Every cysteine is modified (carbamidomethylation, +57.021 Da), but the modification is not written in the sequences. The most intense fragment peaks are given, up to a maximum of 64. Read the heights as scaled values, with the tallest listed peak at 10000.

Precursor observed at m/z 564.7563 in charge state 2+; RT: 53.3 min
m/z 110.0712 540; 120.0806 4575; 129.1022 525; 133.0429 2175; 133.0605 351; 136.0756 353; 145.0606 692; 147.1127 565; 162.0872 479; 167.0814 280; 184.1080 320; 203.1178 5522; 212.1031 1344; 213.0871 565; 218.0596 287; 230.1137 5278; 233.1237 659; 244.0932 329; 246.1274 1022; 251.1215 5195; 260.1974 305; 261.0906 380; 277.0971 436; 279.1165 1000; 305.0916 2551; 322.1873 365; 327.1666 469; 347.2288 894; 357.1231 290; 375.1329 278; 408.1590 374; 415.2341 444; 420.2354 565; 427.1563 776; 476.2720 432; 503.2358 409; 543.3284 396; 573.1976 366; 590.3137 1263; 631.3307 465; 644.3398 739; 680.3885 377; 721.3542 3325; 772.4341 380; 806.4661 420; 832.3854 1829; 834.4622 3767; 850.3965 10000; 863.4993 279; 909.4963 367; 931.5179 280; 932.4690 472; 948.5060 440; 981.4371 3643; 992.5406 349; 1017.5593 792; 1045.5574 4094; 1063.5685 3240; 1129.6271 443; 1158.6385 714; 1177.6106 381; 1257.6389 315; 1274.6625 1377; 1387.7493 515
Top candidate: FMEMNESLK
Est. probability: 99%
Modifications: none
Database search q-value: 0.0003
Neutral mass: 1127.498 Da
Stretches of unproven order: none
Fragment annotation:
| m/z | ion |
|---|---|
| 120.08 | imm. F |
| 129.10 | y1-H2O |
| 147.11 | y1 |
| 244.09 | NE internal |
| 251.12 | a2 |
| 260.20 | y2 |
| 261.09 | ME internal |
| 279.12 | b2 |
| 347.23 | y3 |
| 357.12 | EMN-H2O internal |
| 375.13 | EMN internal |
| 408.16 | b3 |
| 476.27 | y4 |
| 590.31 | y5 |
| 721.35 | y6 |
| 832.39 | y7-H2O |
| 850.40 | y7 |
| 981.44 | y8 |

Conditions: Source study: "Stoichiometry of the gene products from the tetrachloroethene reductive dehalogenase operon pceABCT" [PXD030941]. Proteins were subjected to digestion with trypsin. Instrument | Orbitrap Exploris 480.